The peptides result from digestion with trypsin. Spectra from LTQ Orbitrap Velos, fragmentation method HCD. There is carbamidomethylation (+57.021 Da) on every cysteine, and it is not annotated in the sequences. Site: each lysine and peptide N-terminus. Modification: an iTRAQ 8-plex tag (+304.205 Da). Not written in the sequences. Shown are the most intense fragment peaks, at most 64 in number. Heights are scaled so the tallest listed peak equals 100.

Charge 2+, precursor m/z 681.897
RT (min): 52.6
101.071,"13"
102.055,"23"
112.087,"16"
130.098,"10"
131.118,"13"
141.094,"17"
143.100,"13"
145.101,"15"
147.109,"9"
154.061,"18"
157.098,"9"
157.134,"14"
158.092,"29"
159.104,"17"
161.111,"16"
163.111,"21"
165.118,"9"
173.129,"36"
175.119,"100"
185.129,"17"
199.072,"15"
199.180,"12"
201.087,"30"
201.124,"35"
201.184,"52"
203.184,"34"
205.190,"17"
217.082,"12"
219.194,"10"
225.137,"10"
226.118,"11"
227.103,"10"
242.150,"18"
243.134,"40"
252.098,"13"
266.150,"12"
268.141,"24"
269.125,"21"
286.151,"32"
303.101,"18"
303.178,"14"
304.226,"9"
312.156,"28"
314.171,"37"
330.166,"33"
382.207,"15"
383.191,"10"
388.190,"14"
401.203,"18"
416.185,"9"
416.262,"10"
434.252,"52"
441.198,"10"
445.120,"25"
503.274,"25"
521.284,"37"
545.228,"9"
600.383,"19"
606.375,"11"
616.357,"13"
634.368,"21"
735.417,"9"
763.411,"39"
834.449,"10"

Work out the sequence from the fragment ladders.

Given a precursor m/z of 681.897 and a charge of 2+, the neutral mass equals 1361.779 Da.

y ions read from the C-terminal end; the starting point is water plus a proton (19.018):
y1 175.119: +156.101 = R
y2 303.178: +128.059 = Q
y3 416.262: +113.084 = L/I
y5 600.383: +184.121 = perhaps A + L/I (order unknown)
From the final y ion to the full peptide (MH+): 762.40 = a gap, not read here

With a proton (1.007) as the starting point, the b ladder from the N-terminus reads:
b1 434.252: +433.245 = E with the terminal +304.21
b2 521.284: +87.032 = S
b3 634.368: +113.084 = L/I
b4 763.411: +129.043 = E
b5 834.449: +71.038 = A

Given the precursor mass, the b ion at 834.449 and the y ion at 416.262 break bonds that are 113.08 apart: L/I

The matched sequence, ESLEALLQR, has a theoretical mass of 1361.782 Da. The steps do not tell L from I, so the letters chosen there are not shown by the ladders.

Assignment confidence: 0.99
Assigned peaks:
175.119 → y1
303.178 → y2
416.262 → y3
600.383 → y5
434.252 → b1
521.284 → b2
634.368 → b3
763.411 → b4
834.449 → b5
158.092 → y1-17
286.151 → y2-17
503.274 → b2-18
616.357 → b3-18
606.375 → a3
735.417 → a4
312.156 → int SLE-18
314.171 → int LEA
330.166 → int SLE
401.203 → int SLEA
101.071 → Imm-Q
102.055 → Imm-E
112.087 → Imm-R-17